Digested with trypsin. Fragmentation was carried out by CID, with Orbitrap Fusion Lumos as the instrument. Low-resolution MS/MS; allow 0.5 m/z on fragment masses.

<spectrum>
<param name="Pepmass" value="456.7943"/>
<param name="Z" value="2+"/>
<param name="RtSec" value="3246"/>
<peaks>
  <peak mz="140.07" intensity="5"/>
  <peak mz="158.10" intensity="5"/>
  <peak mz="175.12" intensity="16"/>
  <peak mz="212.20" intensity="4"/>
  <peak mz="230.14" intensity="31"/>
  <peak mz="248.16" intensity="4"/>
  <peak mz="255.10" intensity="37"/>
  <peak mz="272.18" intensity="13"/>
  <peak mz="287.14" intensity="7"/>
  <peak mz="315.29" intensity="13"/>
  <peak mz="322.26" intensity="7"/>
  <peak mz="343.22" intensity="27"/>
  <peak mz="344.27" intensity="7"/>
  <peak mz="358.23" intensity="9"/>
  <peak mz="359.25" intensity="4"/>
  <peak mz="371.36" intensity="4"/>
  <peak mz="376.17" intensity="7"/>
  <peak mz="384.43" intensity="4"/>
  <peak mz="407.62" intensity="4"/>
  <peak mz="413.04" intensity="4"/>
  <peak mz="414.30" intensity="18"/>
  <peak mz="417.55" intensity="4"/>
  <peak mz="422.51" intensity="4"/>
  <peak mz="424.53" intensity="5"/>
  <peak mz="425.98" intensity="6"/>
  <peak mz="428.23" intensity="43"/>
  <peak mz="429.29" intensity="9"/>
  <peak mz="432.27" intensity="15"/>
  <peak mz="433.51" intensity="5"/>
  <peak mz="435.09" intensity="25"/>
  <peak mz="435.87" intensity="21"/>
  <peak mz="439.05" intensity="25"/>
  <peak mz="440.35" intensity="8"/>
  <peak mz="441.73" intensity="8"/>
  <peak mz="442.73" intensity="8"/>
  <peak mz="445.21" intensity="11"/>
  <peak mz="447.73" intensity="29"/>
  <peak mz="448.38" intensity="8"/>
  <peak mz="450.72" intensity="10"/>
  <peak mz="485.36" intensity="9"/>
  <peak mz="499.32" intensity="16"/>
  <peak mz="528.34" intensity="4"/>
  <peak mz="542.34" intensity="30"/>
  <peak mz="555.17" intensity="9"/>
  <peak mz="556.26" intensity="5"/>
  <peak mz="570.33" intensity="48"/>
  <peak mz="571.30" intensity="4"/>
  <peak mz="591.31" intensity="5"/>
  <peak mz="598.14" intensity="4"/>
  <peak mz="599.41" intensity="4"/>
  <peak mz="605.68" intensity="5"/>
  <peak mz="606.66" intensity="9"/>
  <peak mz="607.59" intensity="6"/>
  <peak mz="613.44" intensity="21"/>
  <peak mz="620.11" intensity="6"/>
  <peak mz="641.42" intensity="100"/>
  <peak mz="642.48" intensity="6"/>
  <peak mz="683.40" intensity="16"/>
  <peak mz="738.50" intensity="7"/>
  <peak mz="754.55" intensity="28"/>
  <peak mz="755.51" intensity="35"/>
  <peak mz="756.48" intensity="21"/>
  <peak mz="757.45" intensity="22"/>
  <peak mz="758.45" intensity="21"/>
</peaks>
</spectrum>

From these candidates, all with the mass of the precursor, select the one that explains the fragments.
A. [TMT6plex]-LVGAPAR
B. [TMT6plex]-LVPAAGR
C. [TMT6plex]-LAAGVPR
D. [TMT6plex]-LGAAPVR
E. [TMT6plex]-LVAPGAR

(C)

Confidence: 0.99
Peaks accounted for: 641.42 is b5, 570.33 is y6, 428.23 is y4, 255.10 is y2-NH3, 542.34 is b4, 447.73 is prec-H2O++, 343.22 is b1, 613.44 is a5, 414.30 is b2, 499.32 is y5, 175.12 is y1, 272.18 is y2, 315.29 is a1, 429.29 is y4 isotope, 485.36 is b3, 738.50 is b6, 642.48 is b5 isotope, 158.10 is y1-NH3, 571.30 is y6 isotope, 371.36 is y3